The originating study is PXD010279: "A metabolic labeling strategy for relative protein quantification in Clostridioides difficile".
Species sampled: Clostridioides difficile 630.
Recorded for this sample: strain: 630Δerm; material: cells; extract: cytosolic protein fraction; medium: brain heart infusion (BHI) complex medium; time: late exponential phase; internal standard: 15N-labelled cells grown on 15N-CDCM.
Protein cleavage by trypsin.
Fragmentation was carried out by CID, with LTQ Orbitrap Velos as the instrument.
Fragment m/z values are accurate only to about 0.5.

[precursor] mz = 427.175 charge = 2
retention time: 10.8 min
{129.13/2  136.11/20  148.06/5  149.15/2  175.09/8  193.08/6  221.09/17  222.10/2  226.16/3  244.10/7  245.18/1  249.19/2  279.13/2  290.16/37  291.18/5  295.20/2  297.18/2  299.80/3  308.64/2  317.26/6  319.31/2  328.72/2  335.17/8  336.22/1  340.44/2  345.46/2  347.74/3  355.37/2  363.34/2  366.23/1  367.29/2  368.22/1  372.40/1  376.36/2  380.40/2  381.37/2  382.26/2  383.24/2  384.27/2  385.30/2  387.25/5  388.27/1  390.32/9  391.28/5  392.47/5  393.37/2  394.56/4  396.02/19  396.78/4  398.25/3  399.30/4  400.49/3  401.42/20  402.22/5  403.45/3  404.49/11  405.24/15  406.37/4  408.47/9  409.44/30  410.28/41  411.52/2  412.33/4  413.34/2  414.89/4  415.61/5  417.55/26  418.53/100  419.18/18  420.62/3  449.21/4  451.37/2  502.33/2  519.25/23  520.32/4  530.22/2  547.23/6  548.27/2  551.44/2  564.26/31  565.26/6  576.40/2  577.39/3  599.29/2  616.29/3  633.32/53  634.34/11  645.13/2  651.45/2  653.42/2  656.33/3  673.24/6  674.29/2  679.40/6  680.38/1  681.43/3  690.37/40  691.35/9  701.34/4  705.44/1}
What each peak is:
mz,ion
175.09,y1
193.08,a2
221.09,b2
290.16,y2
335.17,b3
405.24,y3
406.37,y3 iso1
418.53,parent-H2O++
449.21,b4
519.25,y4
520.32,y4 iso1
547.23,b5-NH3
548.27,b5-NH3 iso1
564.26,b5
565.26,b5 iso1
616.29,y5-NH3
633.32,y5
634.34,y5 iso1
673.24,y6-NH3
674.29,y6-NH3 iso1
690.37,y6
691.35,y6 iso1
Call: YGNNDDR (99%)
PTMs: none
Cleavages seen: 6 of 6
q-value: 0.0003
From protein: Formate acetyltransferase (plfB, Q189V5)
Residues: 554-560
Organism: Clostridioides difficile
Order not fixed by the main ion series: none